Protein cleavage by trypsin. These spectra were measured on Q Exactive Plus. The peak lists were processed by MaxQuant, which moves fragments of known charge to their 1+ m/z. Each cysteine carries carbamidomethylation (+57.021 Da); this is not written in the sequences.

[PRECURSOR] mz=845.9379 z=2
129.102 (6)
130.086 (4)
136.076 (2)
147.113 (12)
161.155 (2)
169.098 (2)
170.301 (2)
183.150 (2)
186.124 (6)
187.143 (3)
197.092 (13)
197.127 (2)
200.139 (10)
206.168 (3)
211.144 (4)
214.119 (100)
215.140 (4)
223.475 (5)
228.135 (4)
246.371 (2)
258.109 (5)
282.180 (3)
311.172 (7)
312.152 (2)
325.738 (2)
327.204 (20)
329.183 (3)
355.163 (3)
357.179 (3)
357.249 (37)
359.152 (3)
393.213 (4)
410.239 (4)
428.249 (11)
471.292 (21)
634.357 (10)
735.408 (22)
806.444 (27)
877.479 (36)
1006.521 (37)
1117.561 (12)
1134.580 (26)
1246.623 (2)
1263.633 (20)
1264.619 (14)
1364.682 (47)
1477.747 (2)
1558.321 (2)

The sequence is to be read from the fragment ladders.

The neutral mass is 1689.861 Da for the 2+ precursor at m/z 845.9379.

From a start of water plus a proton (19.018), the y ions read from the C-terminal end:
y1 147.113: +128.095 = K
y3 357.249: +210.136 = maybe L/I + P; order not shown
y4 471.292: +114.043 = N
y5 634.357: +163.065 = Y
y6 735.408: +101.051 = T
y7 806.444: +71.036 = A
y8 877.479: +71.035 = A
y9 1006.521: +129.042 = E
y10 1134.580: +128.059 = Q
y11 1263.633: +129.053 = E
y12 1364.682: +101.049 = T
y13 1477.747: +113.065 = L/I
What is left from the last y ion to MH+: 213.12 = maybe G + R, or N + V; order not shown

b fragments, read from the N-terminus, starting with one proton (1.007):
b2 214.119: +213.112 = maybe G + R, or N + V; order not shown
b3 327.204: +113.085 = L/I
b4 428.249: +101.045 = T

That gives (213.112 Da)LTEQEAATYN(210.136 Da)K; these steps do not settle the rest. L = Leu or Ile.

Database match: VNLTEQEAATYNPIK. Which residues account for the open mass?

213.112 = VN (calculated 213.111)
210.136 = PI (calculated 210.137)
The peptide's calculated mass is 1689.857 Da.

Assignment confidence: 99%
Fragment ions:
b2 214.119
y12 1364.682
y3 357.249
y9 1006.521
y8 877.479
y7 806.444
y10 1134.580
y6 735.408
y4 471.292
b3 327.204
y11 1263.633
b2-NH3 197.092
y10-NH3 1117.561
y1 147.113
b4 428.249
y5 634.357
NL-CO internal 200.139
NLT-H2O internal 311.172
a2 186.124
y1-H2O 129.102
EQ internal 258.109
b4-H2O 410.239
LT internal 215.140
PI internal 211.144
NL internal 228.135
y1-NH3 130.086
NLT internal 329.183
LT-CO internal 187.143
y13 1477.747
Y immonium 136.076
LT-H2O internal 197.127
PI-CO internal 183.150